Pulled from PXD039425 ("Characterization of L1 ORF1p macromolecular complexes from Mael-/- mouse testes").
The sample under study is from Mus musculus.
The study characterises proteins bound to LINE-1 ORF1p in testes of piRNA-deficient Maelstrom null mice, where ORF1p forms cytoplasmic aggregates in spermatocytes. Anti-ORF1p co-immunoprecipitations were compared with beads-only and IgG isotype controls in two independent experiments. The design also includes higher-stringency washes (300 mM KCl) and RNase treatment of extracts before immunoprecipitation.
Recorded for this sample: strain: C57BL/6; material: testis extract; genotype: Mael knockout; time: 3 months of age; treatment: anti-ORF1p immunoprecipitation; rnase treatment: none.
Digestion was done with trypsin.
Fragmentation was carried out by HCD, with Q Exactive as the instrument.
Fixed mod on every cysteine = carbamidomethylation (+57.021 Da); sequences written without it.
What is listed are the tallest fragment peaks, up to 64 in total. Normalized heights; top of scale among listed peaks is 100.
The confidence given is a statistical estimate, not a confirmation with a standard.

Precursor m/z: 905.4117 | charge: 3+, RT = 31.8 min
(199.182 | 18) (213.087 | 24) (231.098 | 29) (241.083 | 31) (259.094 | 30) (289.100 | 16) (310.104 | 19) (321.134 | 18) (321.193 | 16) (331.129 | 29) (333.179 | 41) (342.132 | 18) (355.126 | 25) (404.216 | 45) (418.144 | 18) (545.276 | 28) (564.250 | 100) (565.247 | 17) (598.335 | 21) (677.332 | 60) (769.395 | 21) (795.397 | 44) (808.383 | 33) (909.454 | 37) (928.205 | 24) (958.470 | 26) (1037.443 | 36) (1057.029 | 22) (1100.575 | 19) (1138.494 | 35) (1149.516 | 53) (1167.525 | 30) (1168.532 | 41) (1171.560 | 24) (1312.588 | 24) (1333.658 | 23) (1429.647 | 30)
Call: EENPTVRPEDYVFTDNMICAGEK
Confidence: 0.99
PTMs: only the fixed ones
Molecular formula: C115H176N30O42S2
Calculated monoisotopic mass: 2713.2000 Da
Error: +4.9 ppm
Matched intensity: 64%
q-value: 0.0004
Protein match: Complement C1s-1 subcomponent (C1s1, Q8CG14)
Species: Mus musculus
Observed mass: 2713.213 Da
Annotation: 231.098: a2, 241.083: b2-H2O, 259.094: b2, 289.100: int. CAG, 331.129: int. TDN, 333.179: y3, 342.132: int. PED, 355.126: b3-H2O, 404.216: y4, 418.144: int. CAGE, 564.250: y5, 677.332: y6, 808.383: y7, 1037.443: y9, 1138.494: y10, 1149.516: b10-H2O, 1167.525: b10, 1168.532: b10 isotope, 1171.560: y20²⁺, 1312.588: b11-H2O